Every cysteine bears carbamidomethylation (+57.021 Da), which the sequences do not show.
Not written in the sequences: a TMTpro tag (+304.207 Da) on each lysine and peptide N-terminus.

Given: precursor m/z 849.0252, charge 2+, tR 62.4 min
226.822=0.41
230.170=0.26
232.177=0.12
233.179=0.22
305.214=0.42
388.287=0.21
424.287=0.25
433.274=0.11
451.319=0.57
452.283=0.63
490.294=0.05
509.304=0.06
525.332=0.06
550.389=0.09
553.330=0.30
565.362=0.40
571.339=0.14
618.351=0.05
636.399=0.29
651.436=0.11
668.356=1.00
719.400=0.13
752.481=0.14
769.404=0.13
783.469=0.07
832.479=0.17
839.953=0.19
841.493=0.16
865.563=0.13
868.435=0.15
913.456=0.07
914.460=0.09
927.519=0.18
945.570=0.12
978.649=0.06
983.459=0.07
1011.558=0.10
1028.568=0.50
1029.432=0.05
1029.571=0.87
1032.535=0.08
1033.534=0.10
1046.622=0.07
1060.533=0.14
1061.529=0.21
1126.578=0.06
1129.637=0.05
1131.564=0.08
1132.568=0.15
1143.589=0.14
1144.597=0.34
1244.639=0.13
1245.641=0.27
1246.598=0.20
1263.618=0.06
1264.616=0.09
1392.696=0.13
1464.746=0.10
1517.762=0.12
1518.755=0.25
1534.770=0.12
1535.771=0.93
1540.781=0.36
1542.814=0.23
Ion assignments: 451.319 [y1]; 550.389 [y2]; 651.436 [y3]; 752.481 [y4]; 865.563 [y5]; 978.649 [y6]; 433.274 [b1]; 490.294 [b2]; 618.351 [b3]; 719.400 [b4]; 832.479 [b5]; 945.570 [b6]; 1046.622 [b7]; 424.287 [y5-H2O++]; 1129.637 [b8-H2O]; 305.214 [cleaved tag]
Best candidate: QGQTILTTVK (confidence 80%); else QGQTIITTVK (confidence 15%)
The sequence fits with Ile and with Leu.

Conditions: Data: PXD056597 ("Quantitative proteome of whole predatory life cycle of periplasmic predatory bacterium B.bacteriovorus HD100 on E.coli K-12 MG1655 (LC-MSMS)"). Species of origin: Bdellovibrio bacteriovorus HD100. Conditions of this sample: strain: HD100 and K-12 MG1655; material: cell pellet; genotype: wild type; medium: Ca/HEPES buffer. Digestion enzyme: trypsin. Instrument for these spectra: Orbitrap Fusion Lumos.